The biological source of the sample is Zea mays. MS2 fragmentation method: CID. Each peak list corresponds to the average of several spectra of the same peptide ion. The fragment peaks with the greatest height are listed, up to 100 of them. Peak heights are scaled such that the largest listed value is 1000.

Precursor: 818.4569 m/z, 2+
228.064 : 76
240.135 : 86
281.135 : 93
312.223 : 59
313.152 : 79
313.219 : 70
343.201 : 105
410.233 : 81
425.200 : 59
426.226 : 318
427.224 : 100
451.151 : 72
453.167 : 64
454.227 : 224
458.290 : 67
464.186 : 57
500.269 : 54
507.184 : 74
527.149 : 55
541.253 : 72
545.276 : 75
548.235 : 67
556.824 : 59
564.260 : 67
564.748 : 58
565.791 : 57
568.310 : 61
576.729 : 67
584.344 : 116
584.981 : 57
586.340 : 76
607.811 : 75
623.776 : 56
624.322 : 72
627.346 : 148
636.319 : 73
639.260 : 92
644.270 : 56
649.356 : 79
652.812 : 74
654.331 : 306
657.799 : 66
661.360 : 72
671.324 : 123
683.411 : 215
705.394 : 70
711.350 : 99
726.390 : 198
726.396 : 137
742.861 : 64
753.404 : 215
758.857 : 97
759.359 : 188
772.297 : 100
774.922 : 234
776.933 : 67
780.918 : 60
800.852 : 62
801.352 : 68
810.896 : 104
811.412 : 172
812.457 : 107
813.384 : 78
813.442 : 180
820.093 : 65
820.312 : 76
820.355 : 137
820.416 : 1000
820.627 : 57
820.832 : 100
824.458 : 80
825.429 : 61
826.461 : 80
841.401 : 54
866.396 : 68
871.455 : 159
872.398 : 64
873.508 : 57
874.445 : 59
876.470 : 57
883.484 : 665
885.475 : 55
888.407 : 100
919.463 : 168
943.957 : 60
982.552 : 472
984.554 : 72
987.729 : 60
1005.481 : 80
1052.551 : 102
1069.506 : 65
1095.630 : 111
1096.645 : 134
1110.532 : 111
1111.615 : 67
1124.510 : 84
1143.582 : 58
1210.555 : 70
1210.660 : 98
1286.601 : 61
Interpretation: SPQLDIVAEVQLPAR
How sure: near certain
Modifications: none
Calculated monoisotopic mass: 1634.8992 Da
Bonds covered: 11 of 14
Order not fixed by the main ion series: Q11-L12, P13-R15
Annotation:
343.201,y3
584.344,y5
683.411,y6
812.457,y7
883.484,y8
982.552,y9
1095.630,y10
1210.660,y11
726.396,y13^2
774.922,y14^2
313.152,b3
426.226,b4
541.253,b5
654.331,b6
753.404,b7
824.458,b8
1052.551,b10
636.319,b6-H2O
410.233,internal-QLPA
454.227,internal-PQLD
427.224,b4 13C
1096.645,y10 13C